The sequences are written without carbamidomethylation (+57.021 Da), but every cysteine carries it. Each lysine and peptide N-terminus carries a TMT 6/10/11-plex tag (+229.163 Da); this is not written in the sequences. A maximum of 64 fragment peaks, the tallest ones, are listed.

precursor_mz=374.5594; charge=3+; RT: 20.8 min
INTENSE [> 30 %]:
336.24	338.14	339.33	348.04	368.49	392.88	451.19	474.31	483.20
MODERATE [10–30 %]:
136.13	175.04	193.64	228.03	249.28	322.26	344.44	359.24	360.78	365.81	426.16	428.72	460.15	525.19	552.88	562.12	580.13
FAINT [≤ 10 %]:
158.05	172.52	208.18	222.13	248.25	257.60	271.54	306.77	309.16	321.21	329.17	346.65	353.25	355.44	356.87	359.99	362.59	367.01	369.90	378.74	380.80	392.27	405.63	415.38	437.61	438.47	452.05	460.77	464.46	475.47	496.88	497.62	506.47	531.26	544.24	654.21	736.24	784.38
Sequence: RGVELYR (0.99)
Mods: only the fixed ones
Formula: C47[13C]4H85N14[15N]O13
Share of listed intensity explained: 36%
Cleavages seen: 5 of 6
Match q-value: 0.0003
Observed mass: 1120.656 Da
Order taken from the database: G2-V3
Marked peaks:
m/z 175.04: y1
m/z 338.14: y2
m/z 451.19: y3
m/z 580.13: y4
m/z 736.24: y6
m/z 193.64: b1 2+
m/z 336.24: b4 2+
m/z 784.38: b5
m/z 392.88: b5 2+
m/z 474.31: b6 2+
m/z 158.05: y1-NH3
m/z 426.16: b2-NH3
m/z 525.19: b3-NH3
m/z 136.13: imm(Y)
m/z 452.05: y3 M+1

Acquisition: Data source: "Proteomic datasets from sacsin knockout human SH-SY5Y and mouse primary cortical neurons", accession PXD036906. Sample origin: Mus musculus. enzyme=trypsin. Fragmentation: CID. The fragment scans are low resolution (about ±0.5 m/z).